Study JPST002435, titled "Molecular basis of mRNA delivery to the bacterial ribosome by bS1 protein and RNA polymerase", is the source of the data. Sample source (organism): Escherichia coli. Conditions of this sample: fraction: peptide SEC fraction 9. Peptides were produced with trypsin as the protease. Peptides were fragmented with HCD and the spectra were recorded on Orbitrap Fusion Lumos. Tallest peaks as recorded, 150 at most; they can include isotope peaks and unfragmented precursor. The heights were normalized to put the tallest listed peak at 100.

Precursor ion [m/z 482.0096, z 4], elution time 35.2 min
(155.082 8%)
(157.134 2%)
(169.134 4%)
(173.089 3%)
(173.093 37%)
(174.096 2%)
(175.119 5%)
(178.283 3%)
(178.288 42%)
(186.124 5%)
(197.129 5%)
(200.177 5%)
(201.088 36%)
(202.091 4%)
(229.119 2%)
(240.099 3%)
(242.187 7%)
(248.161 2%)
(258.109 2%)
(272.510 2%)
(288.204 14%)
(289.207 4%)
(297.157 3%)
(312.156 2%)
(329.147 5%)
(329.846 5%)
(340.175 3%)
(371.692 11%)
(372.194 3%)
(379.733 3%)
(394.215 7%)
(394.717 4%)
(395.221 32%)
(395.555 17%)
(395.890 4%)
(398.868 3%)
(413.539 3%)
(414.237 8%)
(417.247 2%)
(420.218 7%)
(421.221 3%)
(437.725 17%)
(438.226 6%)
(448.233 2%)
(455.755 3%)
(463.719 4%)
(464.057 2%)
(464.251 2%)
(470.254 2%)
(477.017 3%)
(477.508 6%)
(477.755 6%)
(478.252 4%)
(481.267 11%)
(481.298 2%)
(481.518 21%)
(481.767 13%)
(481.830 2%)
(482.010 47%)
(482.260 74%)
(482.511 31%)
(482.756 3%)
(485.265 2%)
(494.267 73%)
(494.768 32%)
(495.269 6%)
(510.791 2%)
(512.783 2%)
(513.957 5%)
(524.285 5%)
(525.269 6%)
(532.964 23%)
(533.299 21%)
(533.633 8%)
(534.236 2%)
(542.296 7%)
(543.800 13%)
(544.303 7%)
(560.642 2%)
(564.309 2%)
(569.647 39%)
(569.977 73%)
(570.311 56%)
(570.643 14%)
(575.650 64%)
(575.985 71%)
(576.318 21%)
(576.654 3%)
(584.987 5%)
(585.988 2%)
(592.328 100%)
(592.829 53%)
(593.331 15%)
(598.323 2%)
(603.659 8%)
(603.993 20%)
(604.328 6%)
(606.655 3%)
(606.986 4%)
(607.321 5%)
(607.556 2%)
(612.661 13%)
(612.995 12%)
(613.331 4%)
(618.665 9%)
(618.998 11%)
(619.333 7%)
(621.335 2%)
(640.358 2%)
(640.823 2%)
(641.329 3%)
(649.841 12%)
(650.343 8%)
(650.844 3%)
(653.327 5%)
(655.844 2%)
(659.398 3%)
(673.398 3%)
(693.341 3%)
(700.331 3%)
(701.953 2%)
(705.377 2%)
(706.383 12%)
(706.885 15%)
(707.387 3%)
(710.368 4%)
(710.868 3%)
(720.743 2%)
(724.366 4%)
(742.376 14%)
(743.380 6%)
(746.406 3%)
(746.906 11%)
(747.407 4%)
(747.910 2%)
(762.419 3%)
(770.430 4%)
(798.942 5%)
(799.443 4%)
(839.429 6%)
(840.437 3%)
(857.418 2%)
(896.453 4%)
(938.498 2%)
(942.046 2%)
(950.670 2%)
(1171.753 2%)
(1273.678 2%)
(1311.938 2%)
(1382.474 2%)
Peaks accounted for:
* 175.12 = y1
* 288.20 = y2
* 417.25 = y3
* 437.73 = y7²⁺
* 494.27 = y8²⁺
* 329.85 = y8³⁺
* 543.80 = y9²⁺
* 592.33 = y10²⁺
* 395.22 = y10³⁺
* 649.84 = y11²⁺
* 706.38 = y12²⁺
* 770.43 = y13²⁺
* 513.96 = y13³⁺
* 798.94 = y14²⁺
* 532.96 = y14³⁺
* 575.65 = y15³⁺
* 618.67 = y16³⁺
* 464.25 = y16⁴⁺
* 201.09 = b2
* 329.15 = b3
* 742.38 = b7
* 371.69 = b7²⁺
* 839.43 = b8
* 420.22 = b8²⁺
* 938.50 = b9
* 857.42 = y7-NH3
* 485.27 = y8-H2O²⁺
* 641.33 = y11-NH3²⁺
* 724.37 = b7-H2O
* 173.09 = a2
* 477.51 = precursor-H2O⁴⁺
* 477.76 = precursor-NH3⁴⁺
* 482.01 = precursor⁴⁺
* 169.13 = int. PV-CO
* 186.12 = int. GK
* 197.13 = int. PV
* 229.12 = int. LD
* 240.10 = int. EQ-H2O
* 242.19 = int. KL
* 258.11 = int. EQ
* 312.16 = int. DPV
* 414.24 = int. GKLD
* 174.10 = a2+i
* 202.09 = b2+i
* 289.21 = y2+i
* 372.19 = b7²⁺+i
* 395.56 = y10³⁺+i
* 395.89 = y10³⁺+2i
* 438.23 = y7²⁺+i
* 482.26 = precursor⁴⁺+i
* 482.51 = precursor⁴⁺+2i
* 494.77 = y8²⁺+i
* 495.27 = y8²⁺+2i
* 533.30 = y14³⁺+i
* 533.63 = y14³⁺+2i
* 544.30 = y9²⁺+i
* 575.99 = y15³⁺+i
* 576.32 = y15³⁺+2i
* 576.65 = y15³⁺+3i
* 592.83 = y10²⁺+i
* 593.33 = y10²⁺+2i
* 619.00 = y16³⁺+i
* 619.33 = y16³⁺+2i
* 650.34 = y11²⁺+i
* 650.84 = y11²⁺+2i
* 706.89 = y12²⁺+i
* 707.39 = y12²⁺+2i
* 743.38 = b7+i
* 799.44 = y14²⁺+i
* 840.44 = b8+i
Candidate: AEQGKLDPVIGRDEEIR
Estimated confidence: firm, 99%
Theoretical neutral mass: 1924.0014 Da; Mass error: +4.1 ppm; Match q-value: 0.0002; Organism: Escherichia coli